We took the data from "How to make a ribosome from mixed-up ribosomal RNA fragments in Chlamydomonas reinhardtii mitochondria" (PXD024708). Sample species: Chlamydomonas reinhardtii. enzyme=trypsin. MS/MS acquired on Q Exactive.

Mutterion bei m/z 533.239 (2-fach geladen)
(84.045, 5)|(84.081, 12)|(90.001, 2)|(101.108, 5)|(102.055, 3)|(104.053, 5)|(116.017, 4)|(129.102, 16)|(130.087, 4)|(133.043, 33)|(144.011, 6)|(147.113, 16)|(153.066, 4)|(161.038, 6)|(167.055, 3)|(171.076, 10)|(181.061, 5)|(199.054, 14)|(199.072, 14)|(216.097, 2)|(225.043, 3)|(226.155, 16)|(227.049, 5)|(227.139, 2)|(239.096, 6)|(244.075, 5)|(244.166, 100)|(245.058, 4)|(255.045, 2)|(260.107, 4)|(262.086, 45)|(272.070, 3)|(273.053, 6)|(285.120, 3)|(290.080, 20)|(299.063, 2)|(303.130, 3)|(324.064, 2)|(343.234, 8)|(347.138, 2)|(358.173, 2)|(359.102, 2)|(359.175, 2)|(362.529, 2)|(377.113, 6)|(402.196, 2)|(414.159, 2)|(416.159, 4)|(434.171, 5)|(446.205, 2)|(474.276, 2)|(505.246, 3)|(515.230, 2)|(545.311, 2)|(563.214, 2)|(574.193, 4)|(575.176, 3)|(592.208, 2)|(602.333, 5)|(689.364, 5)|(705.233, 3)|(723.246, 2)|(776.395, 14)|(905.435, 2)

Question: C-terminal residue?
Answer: Lysine [K].

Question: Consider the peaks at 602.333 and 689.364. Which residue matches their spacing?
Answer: Difference 87.031, in line with serine (S) (residue mass 87.032).

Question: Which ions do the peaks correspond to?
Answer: 84.045 = immonium E-H2O, 84.081 = immonium K-NH3, 101.108 = immonium K, 102.055 = immonium E, 104.053 = immonium M, 129.102 = y1-H2O, 130.087 = y1-NH3, 133.043 = a1, 147.113 = y1, 216.097 = int(SGA), 226.155 = y2-H2O, 227.139 = y2-NH3, 244.166 = y2, 260.107 = int(GAM), 262.086 = a2, 272.070 = b2-H2O, 290.080 = b2, 303.130 = int(SSGA), 343.234 = y3, 347.138 = int(SGAM), 359.102 = b3-H2O, 359.175 = int(GAMV), 377.113 = b3, 474.276 = y4, 545.311 = y5, 574.193 = b6-H2O, 592.208 = b6, 602.333 = y6, 689.364 = y7, 705.233 = b7-H2O, 723.246 = b7, 776.395 = y8, 905.435 = y9

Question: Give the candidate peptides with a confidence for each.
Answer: C[+57.0215]ESSGAMVPK
ID confidence: 99%
Alternatives: none found

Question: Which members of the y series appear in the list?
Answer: y1, y2, y3, y4, y5, y6, y7, y8 and y9.

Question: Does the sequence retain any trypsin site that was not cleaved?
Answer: Zero missed sites.

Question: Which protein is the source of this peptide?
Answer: 40S ribosomal protein S26 (CHLRE_16g682300v5, A0A2K3CV04), residues 23 to 32.

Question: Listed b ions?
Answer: b2, b3, b6 and b7.